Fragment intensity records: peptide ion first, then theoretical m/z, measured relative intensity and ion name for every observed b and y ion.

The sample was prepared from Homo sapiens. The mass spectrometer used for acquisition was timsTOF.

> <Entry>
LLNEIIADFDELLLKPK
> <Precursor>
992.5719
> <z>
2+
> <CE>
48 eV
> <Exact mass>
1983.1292
ProductMz  Int.  assignment
372.26  861  y3
470.26  869  b4
583.34  999  b5
711.51  641  y6
767.47  471  b7
1102.65  227  y9
1217.68  487  y10
1288.71  447  y11
1401.80  382  y12
END

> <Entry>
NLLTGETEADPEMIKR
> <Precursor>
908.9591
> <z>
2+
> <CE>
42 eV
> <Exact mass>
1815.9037
ProductMz  Int.  assignment
228.13  931  b2
341.22  394  b3
416.30  435  y3
442.27  408  b4
547.34  999  y4
628.33  394  b6
729.38  476  b7
773.43  374  y6
888.46  530  y7
929.46  442  b9
959.50  476  y8
1044.48  421  b10
1088.54  217  y9
1189.59  550  y10
1318.63  197  y11
1375.65  238  y12
1476.70  313  y13
END

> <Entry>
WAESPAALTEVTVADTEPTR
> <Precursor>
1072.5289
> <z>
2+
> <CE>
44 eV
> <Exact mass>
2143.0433
ProductMz  Int.  assignment
373.22  650  y3
474.20  999  b4
713.33  259  b7
826.41  300  b8
1088.56  307  y10
1217.60  203  y11
1426.72  566  b14
1431.73  259  y13
END

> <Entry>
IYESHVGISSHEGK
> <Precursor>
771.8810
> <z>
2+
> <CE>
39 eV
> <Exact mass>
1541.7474
ProductMz  Int.  assignment
204.13  144  y2
277.15  943  b2
333.18  606  y3
406.20  524  b3
470.24  724  y4
557.27  668  y5
630.29  787  b5
644.30  549  y6
729.36  999  b6
757.38  368  y7
786.38  368  b7
814.41  624  y8
899.46  656  b8
913.47  493  y9
986.49  300  b9
1050.53  400  y10
1137.56  375  y11
1210.59  506  b11
1266.61  662  y12
END

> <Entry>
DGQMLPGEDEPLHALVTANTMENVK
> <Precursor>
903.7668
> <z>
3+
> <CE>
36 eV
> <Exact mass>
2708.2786
ProductMz  Int.  assignment
245.14  186  y4(2+)
301.11  511  b3
432.15  749  b4
489.27  287  y4
545.24  772  b5
620.31  231  y5
642.29  272  b6
745.83  336  b14(2+)
802.37  302  b15(2+)
828.36  320  b8
835.40  242  y7
851.91  276  b16(2+)
902.43  268  b17(2+)
906.43  142  y8
937.95  250  b18(2+)
941.47  313  y17(2+)
943.38  145  b9
1007.48  183  y9
1034.50  578  y19(2+)
1045.50  313  b20(2+)
1072.43  179  b10
1083.03  999  y20(2+)
1106.55  492  y10
1139.57  347  y21(2+)
1205.09  373  y22(2+)
1232.56  194  b23(2+)
END

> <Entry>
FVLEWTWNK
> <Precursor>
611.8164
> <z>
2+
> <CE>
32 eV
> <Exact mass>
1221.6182
ProductMz  Int.  assignment
247.14  234  b2
261.16  321  y2
360.23  362  b3
447.24  284  y3
489.27  156  b4
548.28  444  y4
675.35  160  b5
734.36  197  y5
863.40  670  y6
962.48  395  b7
976.49  999  y7
1075.56  197  y8
1076.52  173  b8
END

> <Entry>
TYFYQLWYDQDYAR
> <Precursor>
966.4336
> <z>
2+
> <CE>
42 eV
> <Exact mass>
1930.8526
ProductMz  Int.  assignment
265.12  462  b2
409.22  517  y3
412.19  432  b3
524.25  226  y4
575.25  367  b4
652.30  361  y5
703.31  999  b5
767.33  713  y6
816.39  356  b6
930.40  447  y7
1002.47  201  b7
1116.47  768  y8
1165.54  517  b8
1229.56  648  y9
1357.62  166  y10
1408.62  146  b10
END

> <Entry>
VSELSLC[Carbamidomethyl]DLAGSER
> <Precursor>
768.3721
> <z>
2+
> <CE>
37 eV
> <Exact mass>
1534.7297
ProductMz  Int.  assignment
304.16  352  y2
391.19  459  y3
448.22  999  y4
516.27  741  b5
519.25  383  y5
632.34  195  y6
747.36  465  y7
904.41  804  b8
907.39  339  y8
1020.48  390  y9
1107.51  502  y10
1145.55  302  b11
1220.59  434  y11
1349.64  547  y12
END

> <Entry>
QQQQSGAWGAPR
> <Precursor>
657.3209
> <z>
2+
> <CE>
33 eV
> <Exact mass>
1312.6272
ProductMz  Int.  assignment
257.12  350  b2
272.17  516  y2
400.23  361  y4
513.24  344  b4
586.31  999  y5
657.30  361  b6
657.35  777  y6
714.37  644  y7
801.40  244  y8
929.46  422  y9
1057.52  211  y10
END